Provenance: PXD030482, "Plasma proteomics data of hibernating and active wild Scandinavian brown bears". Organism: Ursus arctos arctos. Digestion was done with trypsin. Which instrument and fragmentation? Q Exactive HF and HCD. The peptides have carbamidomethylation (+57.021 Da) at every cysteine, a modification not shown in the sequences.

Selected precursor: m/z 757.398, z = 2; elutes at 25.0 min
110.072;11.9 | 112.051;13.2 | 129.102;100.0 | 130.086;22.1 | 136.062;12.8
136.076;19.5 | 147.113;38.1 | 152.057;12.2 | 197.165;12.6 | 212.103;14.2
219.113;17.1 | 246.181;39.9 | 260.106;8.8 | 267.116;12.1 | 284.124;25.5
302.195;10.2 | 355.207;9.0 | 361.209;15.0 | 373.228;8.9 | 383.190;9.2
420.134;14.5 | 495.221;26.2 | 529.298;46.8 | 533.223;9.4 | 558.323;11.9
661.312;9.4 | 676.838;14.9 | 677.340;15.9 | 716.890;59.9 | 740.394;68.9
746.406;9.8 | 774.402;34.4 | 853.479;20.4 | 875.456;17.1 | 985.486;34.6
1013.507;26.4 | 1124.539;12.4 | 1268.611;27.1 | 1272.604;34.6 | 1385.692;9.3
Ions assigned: y1 +K at 147.113, y2 +V at 246.181, y3 +D at 361.209, y5 +PA at 529.298, y7 +PN at 740.394, y8 +L at 853.479, y9 +C at 1013.507, y11 +MQ at 1272.604, y12 +I at 1385.692, b3 +KIM at 373.228, b5 +QC at 661.312, b6 +L at 774.402, b8 +PN at 985.486, b11 +PAD at 1268.611, y1-H2O at 129.102, y1-NH3 at 130.086, y10-NH3 at 1124.539, a6 at 746.406, internal-PN at 212.103, internal-MQ at 260.106, internal-PAD at 284.124, internal-PADV at 383.190, internal-MQC at 420.134, internal-PNPAD at 495.221, internal-IMQC at 533.223
Likeliest peptide: KIMQCLPNPADVK, probability 99%
Chemical formula: C65H112N18O19S2
Calculated mass: 1512.7793 Da
Matched intensity: 73%
Bonds covered: 10 of 12
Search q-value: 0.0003
Order not shown by the fragments: P7-N8, P9-A10